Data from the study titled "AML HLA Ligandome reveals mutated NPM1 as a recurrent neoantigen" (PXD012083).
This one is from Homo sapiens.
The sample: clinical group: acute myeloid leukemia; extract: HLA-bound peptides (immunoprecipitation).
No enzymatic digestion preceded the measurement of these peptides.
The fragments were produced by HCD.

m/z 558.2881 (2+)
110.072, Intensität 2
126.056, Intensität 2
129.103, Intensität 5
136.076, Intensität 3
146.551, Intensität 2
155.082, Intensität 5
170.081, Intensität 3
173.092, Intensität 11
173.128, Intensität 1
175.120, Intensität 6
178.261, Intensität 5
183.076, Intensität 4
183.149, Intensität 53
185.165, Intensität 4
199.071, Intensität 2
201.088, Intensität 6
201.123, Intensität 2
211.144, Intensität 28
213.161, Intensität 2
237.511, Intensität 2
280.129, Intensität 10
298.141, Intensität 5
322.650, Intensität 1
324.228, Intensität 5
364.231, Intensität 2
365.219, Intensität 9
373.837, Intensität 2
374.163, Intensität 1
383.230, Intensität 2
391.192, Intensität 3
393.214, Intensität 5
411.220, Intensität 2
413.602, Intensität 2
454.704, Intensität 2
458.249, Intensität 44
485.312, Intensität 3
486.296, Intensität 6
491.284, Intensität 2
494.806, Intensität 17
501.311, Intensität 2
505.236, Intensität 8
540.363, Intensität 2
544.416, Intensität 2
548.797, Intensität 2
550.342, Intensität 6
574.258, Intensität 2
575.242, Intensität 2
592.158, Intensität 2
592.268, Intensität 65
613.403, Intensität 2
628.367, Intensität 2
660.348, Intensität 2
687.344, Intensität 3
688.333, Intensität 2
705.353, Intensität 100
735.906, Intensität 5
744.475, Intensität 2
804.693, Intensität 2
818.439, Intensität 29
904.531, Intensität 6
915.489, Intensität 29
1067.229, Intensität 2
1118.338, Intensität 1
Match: EAPIISNSER (firm, 99%)
Monoisotopic mass: 1114.5619 Da | Precursor mass error: -0.2 ppm | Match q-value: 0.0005 | Protein match: E3 ubiquitin-protein ligase MARCHF7 (MARCHF7, Q9H992) | Taxon: Homo sapiens | Neutral mass: 1114.562 Da | Residues whose order the peaks leave open: E1-A2, S8-E9
Fragment assignments: a2 = 173.092 | internal-IS-CO = 173.128 | y1 = 175.120 | b2-H2O = 183.076 | internal-PI-CO = 183.149 | b2 = 201.088 | internal-IS = 201.123 | internal-PI = 211.144 | b3-H2O = 280.129 | b3 = 298.141 | internal-PII = 324.228 | y3-NH3 = 374.163 | a4 = 383.230 | y3 = 391.192 | b4-H2O = 393.214 | b4 = 411.220 | y8(2+) = 458.249 | y4 = 505.236 | y5-H2O = 574.258 | y5-NH3 = 575.242 | y5 = 592.268 | y6-H2O = 687.344 | y6-NH3 = 688.333 | y6 = 705.353 | y7 = 818.439 | y8 = 915.489